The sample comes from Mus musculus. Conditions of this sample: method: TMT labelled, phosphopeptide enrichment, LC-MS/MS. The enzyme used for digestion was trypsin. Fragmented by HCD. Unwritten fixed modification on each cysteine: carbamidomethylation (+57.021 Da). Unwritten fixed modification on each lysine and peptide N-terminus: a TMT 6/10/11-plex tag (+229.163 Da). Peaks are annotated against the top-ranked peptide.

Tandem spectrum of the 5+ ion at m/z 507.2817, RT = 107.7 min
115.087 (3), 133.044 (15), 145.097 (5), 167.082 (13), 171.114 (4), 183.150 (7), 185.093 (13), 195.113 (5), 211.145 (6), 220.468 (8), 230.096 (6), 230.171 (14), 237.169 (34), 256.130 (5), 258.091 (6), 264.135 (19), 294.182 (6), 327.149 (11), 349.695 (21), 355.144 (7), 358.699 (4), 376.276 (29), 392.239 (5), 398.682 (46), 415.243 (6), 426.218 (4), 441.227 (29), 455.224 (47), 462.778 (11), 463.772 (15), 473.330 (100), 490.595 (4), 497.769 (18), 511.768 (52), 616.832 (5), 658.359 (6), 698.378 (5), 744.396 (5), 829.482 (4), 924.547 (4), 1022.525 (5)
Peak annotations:
y1 376.276
y2 473.330
y2^2 237.169
y5 829.482
y5^2 415.243
y6^2 463.772
b5^2 398.682
b6^2 455.224
b7 1022.525
b7^2 511.768
b9^2 616.832
b5-98 698.378
b5-98^2 349.695
b7-98 924.547
b7-98^2 462.778
b10-18^2 658.359
b12-18^2 744.396
internal-IP-28 183.150
internal-PP 195.113
internal-IP 211.145
internal-PC-28 230.096
internal-PC 258.091
internal-PPC 355.144
imm. C(cam) 133.044
cleaved tag 230.171
Peptide: RGS[+79.9663]ADIIPLTATTPPCVPK - highly likely
Modified residues: phosphorylation on S3
Molecular formula: C103[13C]8H189N26[15N]2O34PS
Precursor mass error: +5.2 ppm
Matched intensity: 75%
Cleavages seen: 8 of 18
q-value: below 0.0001
Taxon: Mus musculus
Precursor neutral mass: 2531.372 Da
Residues the ladder does not order: R1-D5, P8-L9, T10-T13, P15-V17